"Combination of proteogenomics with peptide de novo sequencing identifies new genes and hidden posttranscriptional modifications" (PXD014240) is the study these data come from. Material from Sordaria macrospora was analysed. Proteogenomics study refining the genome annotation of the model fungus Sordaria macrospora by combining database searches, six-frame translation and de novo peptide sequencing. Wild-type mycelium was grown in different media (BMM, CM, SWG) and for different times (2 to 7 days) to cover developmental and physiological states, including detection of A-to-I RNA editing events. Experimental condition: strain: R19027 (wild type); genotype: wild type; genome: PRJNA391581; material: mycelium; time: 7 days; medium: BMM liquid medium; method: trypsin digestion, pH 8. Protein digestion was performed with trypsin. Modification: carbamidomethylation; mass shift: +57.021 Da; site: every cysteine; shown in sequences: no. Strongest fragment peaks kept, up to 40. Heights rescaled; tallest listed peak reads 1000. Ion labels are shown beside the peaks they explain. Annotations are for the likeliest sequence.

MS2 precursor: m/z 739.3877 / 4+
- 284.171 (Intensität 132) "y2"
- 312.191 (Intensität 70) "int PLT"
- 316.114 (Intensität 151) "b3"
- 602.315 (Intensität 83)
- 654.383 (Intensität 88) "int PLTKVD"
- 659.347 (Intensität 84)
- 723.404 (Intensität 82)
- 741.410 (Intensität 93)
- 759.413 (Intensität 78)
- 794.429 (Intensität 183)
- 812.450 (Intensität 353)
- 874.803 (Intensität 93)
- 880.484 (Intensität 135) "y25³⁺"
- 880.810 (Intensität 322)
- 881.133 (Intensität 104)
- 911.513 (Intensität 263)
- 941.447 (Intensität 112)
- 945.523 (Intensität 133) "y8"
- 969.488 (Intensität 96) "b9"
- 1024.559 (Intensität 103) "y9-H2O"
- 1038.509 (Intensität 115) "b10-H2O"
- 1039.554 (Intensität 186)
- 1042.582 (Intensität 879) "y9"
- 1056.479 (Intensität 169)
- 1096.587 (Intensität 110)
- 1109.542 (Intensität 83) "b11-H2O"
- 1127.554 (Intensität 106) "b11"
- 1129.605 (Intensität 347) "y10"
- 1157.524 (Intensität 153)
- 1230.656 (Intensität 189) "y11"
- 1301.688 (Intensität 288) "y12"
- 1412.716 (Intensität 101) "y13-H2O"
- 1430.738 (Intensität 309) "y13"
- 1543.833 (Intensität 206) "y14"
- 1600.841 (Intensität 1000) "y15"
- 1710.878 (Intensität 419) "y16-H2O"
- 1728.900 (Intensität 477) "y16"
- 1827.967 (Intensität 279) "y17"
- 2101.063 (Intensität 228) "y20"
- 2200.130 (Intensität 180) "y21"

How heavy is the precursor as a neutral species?
2953.522 Da, calculated as (m/z − 1.00728) × 4.

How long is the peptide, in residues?
Number of residues: 28.

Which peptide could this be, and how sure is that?
(ac)-SGEPLTKVDSAVQGLEATSPPKEGHIHK
Posterior probability: 99%

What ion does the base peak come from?
The peak at m/z 1600.841 is the ion y15, which here means the last 15 residues (GLEATSPPKEGHIHK), charge 1+.